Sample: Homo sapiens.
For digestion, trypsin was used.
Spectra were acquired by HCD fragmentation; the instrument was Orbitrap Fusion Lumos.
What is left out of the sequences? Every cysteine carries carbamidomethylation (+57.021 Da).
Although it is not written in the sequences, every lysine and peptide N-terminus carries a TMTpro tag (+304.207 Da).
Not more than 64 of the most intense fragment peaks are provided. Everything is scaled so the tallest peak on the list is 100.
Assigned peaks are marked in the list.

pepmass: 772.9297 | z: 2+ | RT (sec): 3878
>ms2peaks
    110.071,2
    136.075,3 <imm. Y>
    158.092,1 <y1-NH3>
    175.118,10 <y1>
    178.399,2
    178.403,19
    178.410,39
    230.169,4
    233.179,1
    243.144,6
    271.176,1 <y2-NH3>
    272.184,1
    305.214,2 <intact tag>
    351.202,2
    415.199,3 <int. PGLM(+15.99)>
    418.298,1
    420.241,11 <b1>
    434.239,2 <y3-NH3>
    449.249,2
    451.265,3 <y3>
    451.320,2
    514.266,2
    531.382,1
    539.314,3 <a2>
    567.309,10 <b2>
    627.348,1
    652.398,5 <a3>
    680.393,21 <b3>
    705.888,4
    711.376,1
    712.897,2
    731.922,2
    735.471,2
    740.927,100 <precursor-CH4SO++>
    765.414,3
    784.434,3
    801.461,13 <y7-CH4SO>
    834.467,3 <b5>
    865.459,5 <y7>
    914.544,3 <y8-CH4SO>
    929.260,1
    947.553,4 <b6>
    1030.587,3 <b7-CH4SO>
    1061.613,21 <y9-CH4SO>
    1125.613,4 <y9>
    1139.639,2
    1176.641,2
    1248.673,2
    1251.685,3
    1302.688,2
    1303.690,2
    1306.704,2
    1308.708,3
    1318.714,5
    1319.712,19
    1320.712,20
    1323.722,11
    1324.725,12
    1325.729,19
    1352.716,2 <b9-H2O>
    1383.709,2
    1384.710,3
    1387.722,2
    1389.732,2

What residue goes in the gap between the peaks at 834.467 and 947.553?
The gap comes to 113.086. The residue that fits is leucine or isoleucine (L/I), residue mass 113.084.

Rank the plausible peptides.
1. DFIPGLM(+15.99)YIR - confident, 99%

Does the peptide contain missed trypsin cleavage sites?
No site was missed.